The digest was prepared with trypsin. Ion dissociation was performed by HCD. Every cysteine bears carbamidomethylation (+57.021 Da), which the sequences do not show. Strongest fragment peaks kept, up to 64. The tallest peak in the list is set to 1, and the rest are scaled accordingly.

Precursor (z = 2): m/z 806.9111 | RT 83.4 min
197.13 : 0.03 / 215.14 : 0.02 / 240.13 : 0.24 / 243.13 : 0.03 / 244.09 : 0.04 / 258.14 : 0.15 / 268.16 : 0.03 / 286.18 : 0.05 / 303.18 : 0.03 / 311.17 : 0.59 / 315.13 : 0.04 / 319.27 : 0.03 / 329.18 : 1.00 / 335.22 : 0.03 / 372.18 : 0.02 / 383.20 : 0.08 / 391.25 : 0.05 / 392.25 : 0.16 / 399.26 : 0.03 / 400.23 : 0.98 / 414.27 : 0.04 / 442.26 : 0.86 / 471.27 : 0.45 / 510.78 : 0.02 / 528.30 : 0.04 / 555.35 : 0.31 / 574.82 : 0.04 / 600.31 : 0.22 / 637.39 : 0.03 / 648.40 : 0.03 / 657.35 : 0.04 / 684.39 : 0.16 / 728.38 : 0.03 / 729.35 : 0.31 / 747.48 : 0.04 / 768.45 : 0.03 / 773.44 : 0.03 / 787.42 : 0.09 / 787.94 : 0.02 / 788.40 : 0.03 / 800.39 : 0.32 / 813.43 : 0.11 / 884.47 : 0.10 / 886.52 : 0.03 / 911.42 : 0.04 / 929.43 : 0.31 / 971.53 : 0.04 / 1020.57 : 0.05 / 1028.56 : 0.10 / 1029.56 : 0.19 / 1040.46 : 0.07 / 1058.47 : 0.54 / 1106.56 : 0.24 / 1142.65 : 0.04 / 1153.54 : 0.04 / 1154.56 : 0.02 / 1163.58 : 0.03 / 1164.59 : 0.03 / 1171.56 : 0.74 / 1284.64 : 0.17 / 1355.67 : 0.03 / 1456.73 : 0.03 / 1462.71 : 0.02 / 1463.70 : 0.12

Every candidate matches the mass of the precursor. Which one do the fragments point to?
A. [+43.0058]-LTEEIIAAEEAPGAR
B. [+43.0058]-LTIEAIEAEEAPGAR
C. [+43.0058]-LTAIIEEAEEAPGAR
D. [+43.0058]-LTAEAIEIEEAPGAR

Candidate C. b and y ions matched in the spectrum: 11 for A, 13 for B, 19 for C and 11 for D.

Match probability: 99%
Labelled peaks: 329.18 [b3], 400.23 [y4], 442.26 [b4], 1171.56 [y11], 311.17 [b3-H2O], 1058.47 [y10], 471.27 [y5], 800.39 [y8], 929.43 [y9], 729.35 [y7], 555.35 [b5], 240.13 [b2-H2O], 600.31 [y6], 1284.64 [y12], 684.39 [b6], 258.14 [b2], 813.43 [b7], 884.47 [b8], 383.20 [y4-NH3], 1040.46 [y10-H2O], 286.18 [TAI internal], 414.27 [a4], 911.42 [y9-H2O], 1153.54 [y11-H2O], 243.13 [IE internal], 1355.67 [y13], 303.18 [y3], 1456.73 [y14], 399.26 [TAII internal], 268.16 [TAI-H2O internal], 372.18 [IEE internal], 215.14 [IE-CO internal]